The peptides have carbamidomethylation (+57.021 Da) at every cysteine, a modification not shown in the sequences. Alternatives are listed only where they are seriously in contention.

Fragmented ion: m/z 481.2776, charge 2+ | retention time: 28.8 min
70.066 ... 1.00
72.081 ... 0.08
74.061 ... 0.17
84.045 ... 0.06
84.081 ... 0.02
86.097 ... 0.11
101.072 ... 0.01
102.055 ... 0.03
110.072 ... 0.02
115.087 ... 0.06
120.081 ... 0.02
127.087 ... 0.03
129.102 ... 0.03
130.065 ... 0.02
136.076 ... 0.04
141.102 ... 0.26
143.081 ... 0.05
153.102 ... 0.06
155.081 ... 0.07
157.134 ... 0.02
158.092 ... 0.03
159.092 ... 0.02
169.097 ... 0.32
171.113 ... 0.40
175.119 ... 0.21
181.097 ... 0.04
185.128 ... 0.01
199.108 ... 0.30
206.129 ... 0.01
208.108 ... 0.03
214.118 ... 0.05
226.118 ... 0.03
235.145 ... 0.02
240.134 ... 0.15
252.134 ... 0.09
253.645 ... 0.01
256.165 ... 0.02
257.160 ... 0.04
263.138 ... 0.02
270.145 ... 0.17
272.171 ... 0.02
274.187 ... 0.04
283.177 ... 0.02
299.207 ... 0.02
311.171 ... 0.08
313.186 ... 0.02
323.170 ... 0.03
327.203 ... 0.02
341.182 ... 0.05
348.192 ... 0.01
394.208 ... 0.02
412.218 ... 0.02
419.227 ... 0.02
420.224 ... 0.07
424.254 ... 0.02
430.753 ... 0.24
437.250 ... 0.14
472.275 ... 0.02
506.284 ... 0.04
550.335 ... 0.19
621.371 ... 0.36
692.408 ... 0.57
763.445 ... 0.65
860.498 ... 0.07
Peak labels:
  175.12 y1 +R
  274.19 y2 +V
  437.25 y3 +Y
  550.34 y4 +I
  621.37 y5 +A
  692.41 y6 +A
  763.45 y7 +A
  860.50 y8 +P
  430.75 y8²⁺
  199.11 b2 +TP
  270.15 b3 +A
  341.18 b4 +A
  412.22 b5 +A
  158.09 y1-NH3
  257.16 y2-NH3
  420.22 y3-NH3
  181.10 b2-H2O
  252.13 b3-H2O
  323.17 b4-H2O
  394.21 b5-H2O
  74.06 a1
  171.11 a2
  313.19 a4
  472.28 parent-H2O²⁺
  115.09 int. AA-CO
  141.10 int. PA-CO
  143.08 int. AA
  157.13 int. AI-CO
  169.10 int. PA
  185.13 int. AI
  214.12 int. AAA
  235.15 int. YV-CO
  240.13 int. PAA
  256.17 int. AAI
  263.14 int. YV
  311.17 int. PAAA
  327.20 int. AAAI
  348.19 int. AIY
  419.23 int. AAIY
  424.25 int. PAAAI
  70.07 immonium P
  72.08 immonium V
  86.10 immonium L/I
  136.08 immonium Y
Putative peptide: TPAAAIYVR, near certain
Molecular formula: C44H72N12O12
Bonds covered: 8 of 8
Taxon: Phaeodactylum tricornutum
Order taken from the database: none

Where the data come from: The analysed material came from Phaeodactylum tricornutum. Conditions of this sample: material: cells. The protein sample was treated with trypsin for digestion. Analysis was carried out on Q Exactive Plus.